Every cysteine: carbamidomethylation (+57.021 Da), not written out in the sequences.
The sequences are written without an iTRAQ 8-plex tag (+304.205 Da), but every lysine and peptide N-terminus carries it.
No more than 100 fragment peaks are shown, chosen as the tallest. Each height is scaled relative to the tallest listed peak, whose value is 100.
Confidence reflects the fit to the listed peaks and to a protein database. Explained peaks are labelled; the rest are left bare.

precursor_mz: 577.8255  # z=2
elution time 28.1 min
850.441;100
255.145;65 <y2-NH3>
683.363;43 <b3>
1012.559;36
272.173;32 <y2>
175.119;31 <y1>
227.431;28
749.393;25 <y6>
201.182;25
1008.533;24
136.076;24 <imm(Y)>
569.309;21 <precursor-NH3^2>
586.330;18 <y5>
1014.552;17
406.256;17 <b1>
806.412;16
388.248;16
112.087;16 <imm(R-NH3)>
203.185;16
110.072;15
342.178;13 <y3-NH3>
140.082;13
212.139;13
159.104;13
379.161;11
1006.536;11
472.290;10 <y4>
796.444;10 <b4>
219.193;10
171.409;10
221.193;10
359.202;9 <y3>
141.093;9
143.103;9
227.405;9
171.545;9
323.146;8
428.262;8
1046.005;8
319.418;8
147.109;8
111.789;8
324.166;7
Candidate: TYNLSPR
Assignment confidence: confident, 99%
Intensity explained: 41%

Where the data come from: Sample organism: Capra hircus. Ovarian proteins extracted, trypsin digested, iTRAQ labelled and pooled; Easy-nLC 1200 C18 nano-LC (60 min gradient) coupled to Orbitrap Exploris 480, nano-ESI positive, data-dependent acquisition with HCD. Sample details: strain: Anhui white goat; material: ovary; itraq mix: prepubertal and pubertal ovaries. The proteins underwent trypsin digestion.